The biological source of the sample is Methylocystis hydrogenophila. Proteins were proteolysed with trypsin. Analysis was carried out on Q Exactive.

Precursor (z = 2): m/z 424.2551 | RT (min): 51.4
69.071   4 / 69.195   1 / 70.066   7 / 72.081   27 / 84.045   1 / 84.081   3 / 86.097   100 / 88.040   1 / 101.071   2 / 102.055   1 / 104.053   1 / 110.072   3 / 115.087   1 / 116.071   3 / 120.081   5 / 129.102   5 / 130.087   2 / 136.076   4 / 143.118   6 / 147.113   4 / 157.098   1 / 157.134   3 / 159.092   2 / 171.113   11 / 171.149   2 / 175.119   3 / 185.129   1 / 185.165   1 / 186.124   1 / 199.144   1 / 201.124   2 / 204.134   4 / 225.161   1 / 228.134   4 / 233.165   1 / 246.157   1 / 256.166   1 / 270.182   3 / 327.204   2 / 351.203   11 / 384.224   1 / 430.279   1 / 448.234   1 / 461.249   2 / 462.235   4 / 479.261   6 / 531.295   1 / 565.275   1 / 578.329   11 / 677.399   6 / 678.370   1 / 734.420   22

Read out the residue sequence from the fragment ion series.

Taking the precursor at m/z 424.2551 with its charge of 2+, we get a neutral mass of 846.496 Da.

y series (read from the C-terminus; start 19.018, water plus a proton):
y1 147.113: +128.095 = K
y2 204.134: +57.021 = G
y3 351.203: +147.069 = F
y4 479.261: +128.058 = Q
y5 578.329: +99.068 = V
y6 677.399: +99.070 = V
y7 734.420: +57.021 = G
Delta (MH+ - last y): 113.08 = L/I

Series: b; read from: N-terminus; start: a proton (1.007):
b2 171.113: +170.106 = a gap, perhaps A + V, or G + L/I
b3 270.182: +99.069 = V

The peptide that matches is IGVVQFGK, with a calculated mass of 846.496 Da. Telling L from I takes more than these masses.

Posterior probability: 99%
Marked peaks: 72.08 (V immonium), 84.05 (Q-NH3 immonium), 84.08 (K-NH3 immonium), 86.10 (L/I immonium), 101.07 (Q immonium), 120.08 (F immonium), 129.10 (y1-H2O+), 130.09 (y1-NH3+), 143.12 (a2+), 147.11 (y1+), 157.10 (internal GV), 171.11 (b2+), 171.15 (internal VV-CO), 186.12 (y2-H2O+), 199.14 (internal VV), 204.13 (y2+), 228.13 (internal VQ), 256.17 (internal GVV), 270.18 (b3+), 327.20 (internal VVQ), 351.20 (y3+), 384.22 (internal GVVQ), 461.25 (y4-H2O+), 462.24 (y4-NH3+), 479.26 (y4+), 578.33 (y5+), 677.40 (y6+), 734.42 (y7+)